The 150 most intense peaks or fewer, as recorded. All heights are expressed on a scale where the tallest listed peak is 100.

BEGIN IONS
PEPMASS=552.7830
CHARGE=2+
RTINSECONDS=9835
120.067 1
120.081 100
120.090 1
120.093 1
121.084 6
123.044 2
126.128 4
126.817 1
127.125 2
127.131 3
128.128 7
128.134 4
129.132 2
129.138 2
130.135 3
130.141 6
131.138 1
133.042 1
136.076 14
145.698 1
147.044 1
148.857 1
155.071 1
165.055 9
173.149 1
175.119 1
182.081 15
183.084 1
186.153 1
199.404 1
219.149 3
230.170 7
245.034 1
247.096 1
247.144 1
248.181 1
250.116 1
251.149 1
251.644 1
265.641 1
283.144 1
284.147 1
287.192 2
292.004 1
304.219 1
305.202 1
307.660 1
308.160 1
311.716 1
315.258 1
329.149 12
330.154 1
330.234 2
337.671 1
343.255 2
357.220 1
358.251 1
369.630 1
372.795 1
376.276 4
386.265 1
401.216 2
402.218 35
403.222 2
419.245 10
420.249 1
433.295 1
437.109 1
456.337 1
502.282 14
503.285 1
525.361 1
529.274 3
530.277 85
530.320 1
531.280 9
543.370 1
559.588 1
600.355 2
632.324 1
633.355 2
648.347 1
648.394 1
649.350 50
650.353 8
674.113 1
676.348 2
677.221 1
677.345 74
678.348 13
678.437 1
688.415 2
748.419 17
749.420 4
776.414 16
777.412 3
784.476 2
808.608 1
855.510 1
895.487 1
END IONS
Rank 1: [TMT6plex]-GDQFVFY
Posterior probability: 99%
Mods: a TMT 6/10/11-plex tag on the N-terminus
Precursor mass error: +2.2 ppm
Matched intensity: 88%
Cleavages seen: 6 of 6
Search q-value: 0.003
Taxon: Homo sapiens
Residues whose order the peaks leave open: none
Fragment matches: 120.081 -> immonium F; 121.084 -> immonium F iso1; 126.128 -> reporter ion; 127.125 -> reporter ion; 127.131 -> reporter ion; 128.128 -> reporter ion; 128.134 -> reporter ion; 129.132 -> reporter ion; 129.138 -> reporter ion; 130.135 -> reporter ion; 130.141 -> reporter ion; 131.138 -> reporter ion; 136.076 -> immonium Y; 182.081 -> y1; 183.084 -> y1 iso1; 219.149 -> internal-FV-CO; 230.170 -> cleaved tag; 247.144 -> internal-FV; 287.192 -> b1; 329.149 -> y2; 330.154 -> y2 iso1; 402.218 -> b2; 403.222 -> b2 iso1; 502.282 -> a3; 503.285 -> a3 iso1; 530.277 -> b3; 531.280 -> b3 iso1; 649.350 -> a4; 650.353 -> a4 iso1; 677.345 -> b4; 678.348 -> b4 iso1; 748.419 -> a5; 749.420 -> a5 iso1; 776.414 -> b5; 777.412 -> b5 iso1

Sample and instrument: The sample derives from Homo sapiens. Sample conditions: material: lung tissue; clinical group: never-smoker lung adenocarcinoma without EGFR or ALK alteration; extract: tryptic peptides, high-pH reversed-phase fraction, global proteome; fraction: 10. Proteolytic enzyme: trypsin. Fragmentation by HCD; spectra measured on Q Exactive.